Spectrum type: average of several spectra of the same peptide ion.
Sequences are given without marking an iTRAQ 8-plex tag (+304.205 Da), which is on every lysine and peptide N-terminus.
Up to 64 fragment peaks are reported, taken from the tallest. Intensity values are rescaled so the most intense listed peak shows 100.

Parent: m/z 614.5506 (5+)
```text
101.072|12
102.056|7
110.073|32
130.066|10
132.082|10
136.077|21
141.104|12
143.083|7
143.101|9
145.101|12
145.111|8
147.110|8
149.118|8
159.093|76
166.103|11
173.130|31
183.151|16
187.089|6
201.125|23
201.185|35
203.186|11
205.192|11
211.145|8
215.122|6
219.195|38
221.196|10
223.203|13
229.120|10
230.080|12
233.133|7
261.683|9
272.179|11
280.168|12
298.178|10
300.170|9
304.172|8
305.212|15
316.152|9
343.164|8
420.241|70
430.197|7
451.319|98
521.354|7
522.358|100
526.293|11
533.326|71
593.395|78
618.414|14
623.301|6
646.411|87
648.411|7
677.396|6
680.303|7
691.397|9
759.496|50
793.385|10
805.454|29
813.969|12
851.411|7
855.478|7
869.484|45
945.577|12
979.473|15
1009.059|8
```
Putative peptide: DLLIWLEGHLDQPLSLDNVAAK (prob. 0.99)
Mods: only the fixed ones
Chemical formula: C126[13C]14H226N34[15N]2O40
Theoretical neutral mass: 3067.7167 Da
Bonds covered: 11 of 21
Residues the ladder does not order: L6-H9, L10-D11, P13-V19
Fragment assignments:
```text
101.072|12 Q immonium
102.056|7 E immonium
110.073|32 H immonium
130.066|10 ?
132.082|10 ?
136.077|21 ?
141.104|12 ?
143.083|7 int. AA
143.101|9 ?
145.101|12 ?
145.111|8 ?
147.110|8 ?
149.118|8 ?
159.093|76 W immonium
166.103|11 ?
173.130|31 int. LS-CO
183.151|16 int. PL-CO
187.089|6 ?
201.125|23 int. LS
201.185|35 ?
203.186|11 ?
205.192|11 ?
211.145|8 int. PL
215.122|6 ?
219.195|38 ?
221.196|10 ?
223.203|13 ?
229.120|10 int. LD
230.080|12 int. DN
233.133|7 ?
261.683|9 y2++
272.179|11 int. IW-CO
280.168|12 int. PLS-H2O
298.178|10 int. PLS
300.170|9 int. IW
304.172|8 ?
305.212|15 tag ion
316.152|9 int. SLD
343.164|8 int. LDN
420.241|70 b1
430.197|7 int. SLDN
451.319|98 y1
521.354|7 ?
522.358|100 y2
526.293|11 int. PLSLD
533.326|71 b2
593.395|78 y3
618.414|14 a3
623.301|6 ?
646.411|87 b3
648.411|7 ?
677.396|6 ?
680.303|7 ?
691.397|9 b9++
759.496|50 b4
793.385|10 ?
805.454|29 b11++
813.969|12 ?
851.411|7 ?
855.478|7 ?
869.484|45 b12++
945.577|12 b5
979.473|15 ?
1009.059|8 b15-H2O++
```

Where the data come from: This sample is of Escherichia coli origin. Fragmentation mode: HCD.